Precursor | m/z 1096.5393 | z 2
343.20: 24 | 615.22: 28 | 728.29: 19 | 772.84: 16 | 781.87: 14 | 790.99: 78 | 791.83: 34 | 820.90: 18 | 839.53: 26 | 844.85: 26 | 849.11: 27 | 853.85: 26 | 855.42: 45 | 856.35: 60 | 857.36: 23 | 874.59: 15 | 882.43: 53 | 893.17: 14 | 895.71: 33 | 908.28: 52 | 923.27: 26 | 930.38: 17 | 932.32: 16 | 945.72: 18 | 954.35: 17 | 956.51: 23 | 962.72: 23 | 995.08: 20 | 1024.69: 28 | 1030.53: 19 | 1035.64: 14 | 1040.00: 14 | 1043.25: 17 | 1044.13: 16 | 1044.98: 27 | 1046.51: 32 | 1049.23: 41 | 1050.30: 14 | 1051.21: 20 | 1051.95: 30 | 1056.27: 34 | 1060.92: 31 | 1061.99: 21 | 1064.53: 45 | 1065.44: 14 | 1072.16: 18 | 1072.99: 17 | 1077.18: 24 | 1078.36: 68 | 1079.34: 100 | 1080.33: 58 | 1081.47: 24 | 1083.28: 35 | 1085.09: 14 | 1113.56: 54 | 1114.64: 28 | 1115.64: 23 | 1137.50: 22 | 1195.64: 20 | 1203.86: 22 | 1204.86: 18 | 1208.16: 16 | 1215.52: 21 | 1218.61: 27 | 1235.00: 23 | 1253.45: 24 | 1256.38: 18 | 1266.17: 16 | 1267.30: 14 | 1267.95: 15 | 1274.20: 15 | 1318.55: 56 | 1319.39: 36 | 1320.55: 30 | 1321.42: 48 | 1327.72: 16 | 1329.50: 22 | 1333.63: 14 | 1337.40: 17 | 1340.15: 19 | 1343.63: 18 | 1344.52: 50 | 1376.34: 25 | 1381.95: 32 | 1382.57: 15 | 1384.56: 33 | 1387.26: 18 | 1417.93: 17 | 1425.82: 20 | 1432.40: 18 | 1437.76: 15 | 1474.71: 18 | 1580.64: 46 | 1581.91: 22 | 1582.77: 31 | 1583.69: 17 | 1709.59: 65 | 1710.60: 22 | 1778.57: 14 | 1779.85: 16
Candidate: AIMISDAM[Oxidation]ETGTVQINSAPAR
How sure: fair, 70%
Could also be: AIM[Oxidation]ISDAMETGTVQINSAPAR - speculative, 30%
The site of the modification is ambiguous.
Peaks accounted for, taking the likeliest candidate: y3 at 343.20; y6 at 615.22; y7 at 728.29; y8 at 856.35; y10 at 1056.27; y11 at 1113.56; y13 at 1343.63; y17++ at 882.43; y20++ at 1060.92; b8 at 849.11; b10 at 1079.34; b17 at 1778.57; b13-H2O at 1318.55; y8 M+1 at 857.36; b10 M+1 at 1080.33; y11 M+1 at 1114.64; b13-H2O M+1 at 1319.39

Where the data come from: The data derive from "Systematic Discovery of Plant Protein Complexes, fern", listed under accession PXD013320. Species sampled: Ceratopteris richardii. Sample conditions: run type: fraction series; material: frond extract; extract: native extract, size exclusion chromatography. The enzyme used for digestion was trypsin. For these measurements the instrument was Orbitrap Fusion. Fragment tolerance: 0.5 m/z.